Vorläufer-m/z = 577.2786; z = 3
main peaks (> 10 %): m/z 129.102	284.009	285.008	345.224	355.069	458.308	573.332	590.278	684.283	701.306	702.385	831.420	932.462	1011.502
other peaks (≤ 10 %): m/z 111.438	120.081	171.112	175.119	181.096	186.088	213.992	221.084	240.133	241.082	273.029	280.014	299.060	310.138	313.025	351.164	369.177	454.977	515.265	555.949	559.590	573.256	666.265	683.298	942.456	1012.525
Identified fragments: y1 = 175.119 | y3 = 345.224 | y4 = 458.308 | y5 = 573.332 | y6 = 702.385 | y7 = 831.420 | y8 = 932.462 | y9 2+ = 515.265 | b5 = 573.256 | b6 = 701.306 | b6 2+ = 351.164 | y9-H2O = 1011.502 | b2-H2O = 240.133 | b3-H2O = 369.177 | b6-H2O = 683.298 | b6-NH3 = 684.283 | internal LG = 171.112 | internal GQ = 186.088
Top candidate: KEEEGQPTEEDLGLR
Assignment confidence: 99%
Modified residues: none
Formula: C71H116N20O30
Theoretical neutral mass: 1728.8166 Da
Precursor mass error: -1.5 ppm
Backbone bonds with an ion: 9 of 14
Precursor neutral mass: 1728.814 Da

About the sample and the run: Source organism: Homo sapiens. Frag. method: HCD.